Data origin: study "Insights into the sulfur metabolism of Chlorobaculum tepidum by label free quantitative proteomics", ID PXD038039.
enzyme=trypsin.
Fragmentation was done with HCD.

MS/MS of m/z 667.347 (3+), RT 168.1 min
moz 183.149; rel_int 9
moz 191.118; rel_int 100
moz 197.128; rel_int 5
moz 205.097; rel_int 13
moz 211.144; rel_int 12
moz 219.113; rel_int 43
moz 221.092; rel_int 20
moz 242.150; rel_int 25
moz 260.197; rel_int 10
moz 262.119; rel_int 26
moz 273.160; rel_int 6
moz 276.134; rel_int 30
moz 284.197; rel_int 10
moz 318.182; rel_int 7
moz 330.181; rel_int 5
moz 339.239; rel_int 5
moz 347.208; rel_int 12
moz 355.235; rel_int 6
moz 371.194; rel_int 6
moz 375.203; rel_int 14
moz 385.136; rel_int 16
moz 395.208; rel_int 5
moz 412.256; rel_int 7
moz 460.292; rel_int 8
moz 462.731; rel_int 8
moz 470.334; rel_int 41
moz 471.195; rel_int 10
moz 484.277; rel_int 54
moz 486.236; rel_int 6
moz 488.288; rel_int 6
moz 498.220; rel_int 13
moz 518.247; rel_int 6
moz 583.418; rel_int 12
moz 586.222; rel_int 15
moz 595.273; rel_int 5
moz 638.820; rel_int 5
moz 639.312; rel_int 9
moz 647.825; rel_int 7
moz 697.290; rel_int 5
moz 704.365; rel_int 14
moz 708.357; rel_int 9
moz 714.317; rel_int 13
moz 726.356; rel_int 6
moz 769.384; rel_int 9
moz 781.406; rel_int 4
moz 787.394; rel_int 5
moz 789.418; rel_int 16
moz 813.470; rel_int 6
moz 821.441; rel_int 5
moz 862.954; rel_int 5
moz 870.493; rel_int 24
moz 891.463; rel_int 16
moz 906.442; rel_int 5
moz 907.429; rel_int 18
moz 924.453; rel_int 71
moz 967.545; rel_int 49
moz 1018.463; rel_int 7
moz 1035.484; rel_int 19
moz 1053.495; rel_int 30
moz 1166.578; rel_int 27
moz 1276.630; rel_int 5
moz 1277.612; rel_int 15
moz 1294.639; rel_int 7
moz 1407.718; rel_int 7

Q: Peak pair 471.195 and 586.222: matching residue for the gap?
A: The residue matching the gap of 115.027 is aspartate (D), residue mass 115.027.

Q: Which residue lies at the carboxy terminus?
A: H (histidine).

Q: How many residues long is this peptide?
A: Residues: 18.

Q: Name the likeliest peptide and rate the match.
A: AFGFGLLQIEPLKDNSNH
Certainty: secure
Next best: n/a

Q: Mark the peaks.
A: int(PL-CO) (183.15) | a2 (191.12) | int(FG) (205.10) | int(PL) (211.14) | b2 (219.11) | int(LQ) (242.15) | int(GFG) (262.12) | b3 (276.13) | int(GLL) (284.20) | int(FGL) (318.18) | int(PLK) (339.24) | int(LLQ) (355.24) | int(QIE) (371.19) | int(GFGL) (375.20) | int(GLLQ) (412.26) | y8++ (462.73) | y4 (471.20) | int(LQIE) (484.28) | y9-H2O++ (518.25) | y5 (586.22) | y11-H2O++ (638.82) | y11-NH3++ (639.31) | y11++ (647.83) | y6-NH3 (697.29) | y12++ (704.37) | y6 (714.32) | y14++ (789.42) | y15++ (862.95) | y16++ (891.46) | y8-H2O (906.44) | y8-NH3 (907.43) | y8 (924.45) | y9-H2O (1035.48) | y9 (1053.50) | y10 (1166.58) | y11-H2O (1276.63) | y11-NH3 (1277.61) | y11 (1294.64) | y12 (1407.72)